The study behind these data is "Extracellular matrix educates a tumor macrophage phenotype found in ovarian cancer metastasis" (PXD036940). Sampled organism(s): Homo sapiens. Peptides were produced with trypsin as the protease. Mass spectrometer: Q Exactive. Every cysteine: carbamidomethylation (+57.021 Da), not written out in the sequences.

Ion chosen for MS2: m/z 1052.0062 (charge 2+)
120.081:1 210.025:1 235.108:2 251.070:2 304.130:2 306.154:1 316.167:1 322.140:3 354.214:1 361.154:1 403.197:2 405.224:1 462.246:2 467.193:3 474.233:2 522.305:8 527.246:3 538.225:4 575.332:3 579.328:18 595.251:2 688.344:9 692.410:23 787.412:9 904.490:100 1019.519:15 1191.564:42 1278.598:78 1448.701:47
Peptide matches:
1. VSFSYAGLSGDDPDLGPAHVV (prob. 90%)
Mods: none | Formula: C94H139N23O32 | Precursor error: +1.0 ppm | Explained intensity: 89% | Bonds covered: 9 of 20 | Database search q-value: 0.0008 | Protein: Transmembrane protein 43 (TMEM43, Q9BTV4) | Protein positions: 241-261 | Organism: Homo sapiens | Observed mass: 2101.998 Da | Order not fixed by the main ion series: V1-A6, G7-L8, G10-D11, P13-D14, P17-A18, H19-V21
Peak annotations: 904.490 y9; 1278.598 y13; 1448.701 y15; 1191.564 y12; 692.410 y7; 579.328 y6; 1019.519 y10; 522.305 y5; 322.140 int(SFS); 304.130 int(SFS-18); 403.197 b4-18; 235.108 int(SF); 354.214 y3; 405.224 int(PAHV); 316.167 b3-18; 120.081 imm(F)